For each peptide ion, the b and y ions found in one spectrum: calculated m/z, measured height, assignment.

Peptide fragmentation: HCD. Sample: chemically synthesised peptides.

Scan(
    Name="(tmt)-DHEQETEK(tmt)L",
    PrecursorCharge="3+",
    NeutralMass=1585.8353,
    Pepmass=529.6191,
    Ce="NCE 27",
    msms={
    976.551: (5, "y6"),
    868.400: (6, "b5"),
    848.493: (29, "y5"),
    739.357: (9, "b4"),
    719.450: (57, "y4"),
    618.402: (45, "y3"),
    611.299: (32, "b3"),
    553.301: (5, "y7^2+"),
    549.749: (22, "b7^2+"),
    489.360: (46, "y2"),
    488.779: (7, "y6^2+"),
    485.227: (35, "b6^2+"),
    482.256: (29, "b2"),
    434.704: (100, "b5^2+"),
    370.182: (82, "b4^2+"),
    360.229: (5, "y4^2+"),
    345.197: (4, "b1"),
    306.153: (15, "b3^2+"),
    241.632: (4, "b2^2+"),
    132.102: (2, "y1")
}
)

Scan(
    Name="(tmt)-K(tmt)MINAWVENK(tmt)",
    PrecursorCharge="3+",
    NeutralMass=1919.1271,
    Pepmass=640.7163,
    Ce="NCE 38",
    msms={
    1202.712: (4, "b6"),
    1089.589: (7, "y7"),
    1016.633: (13, "b5"),
    975.546: (7, "y6"),
    945.596: (11, "b4"),
    904.509: (17, "y5"),
    831.553: (4, "b3"),
    772.937: (7, "b9^2+"),
    718.430: (59, "y4"),
    715.915: (13, "b8^2+"),
    651.394: (26, "b7^2+"),
    619.361: (89, "y3"),
    601.860: (61, "b6^2+"),
    587.428: (7, "b1"),
    508.820: (100, "b5^2+"),
    490.319: (43, "y2"),
    473.301: (91, "b4^2+"),
    416.280: (28, "b3^2+"),
    376.276: (54, "y1"),
    359.738: (33, "b2^2+"),
    294.218: (11, "b1^2+")
}
)

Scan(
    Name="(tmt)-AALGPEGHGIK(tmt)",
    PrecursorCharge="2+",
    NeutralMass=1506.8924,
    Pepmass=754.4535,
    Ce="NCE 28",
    msms={
    1207.700: (24, "y10"),
    1136.662: (25, "y9"),
    1132.631: (24, "b10"),
    1023.578: (74, "y8"),
    1019.547: (12, "b9"),
    966.557: (42, "y7"),
    962.526: (26, "b8"),
    869.504: (5, "y6"),
    825.467: (14, "b7"),
    768.445: (45, "b6"),
    683.440: (18, "y4"),
    604.353: (27, "y10^2+"),
    568.835: (15, "y9^2+"),
    566.819: (8, "b10^2+"),
    546.381: (60, "y3"),
    542.350: (59, "b4"),
    512.293: (17, "y8^2+"),
    510.277: (11, "b9^2+"),
    489.360: (14, "y2"),
    485.328: (100, "b3"),
    483.782: (6, "y7^2+"),
    376.276: (66, "y1"),
    372.244: (68, "b2"),
    301.207: (45, "b1")
}
)

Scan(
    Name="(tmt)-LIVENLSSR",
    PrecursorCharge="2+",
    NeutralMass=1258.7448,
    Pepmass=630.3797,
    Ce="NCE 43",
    msms={
    998.608: (6, "b7"),
    917.505: (42, "y8"),
    911.576: (10, "b6"),
    804.421: (34, "y7"),
    798.492: (69, "b5"),
    705.353: (12, "y6"),
    684.449: (65, "b4"),
    576.310: (47, "y5"),
    555.407: (51, "b3"),
    462.267: (13, "y4"),
    456.338: (82, "b2"),
    349.183: (11, "y3"),
    343.254: (100, "b1"),
    262.151: (12, "y2"),
    175.119: (64, "y1")
}
)

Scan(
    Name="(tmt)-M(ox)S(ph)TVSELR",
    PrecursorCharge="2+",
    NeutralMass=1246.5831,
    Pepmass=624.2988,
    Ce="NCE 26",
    msms={
    1073.479: (5, "b7"),
    960.395: (15, "b6"),
    871.392: (3, "y7"),
    744.320: (9, "b4"),
    704.394: (26, "y6"),
    645.252: (1, "b3"),
    603.346: (7, "y5"),
    544.204: (11, "b2"),
    504.278: (24, "y4"),
    417.246: (7, "y3"),
    377.206: (9, "b1"),
    288.203: (100, "y2"),
    175.119: (29, "y1")
}
)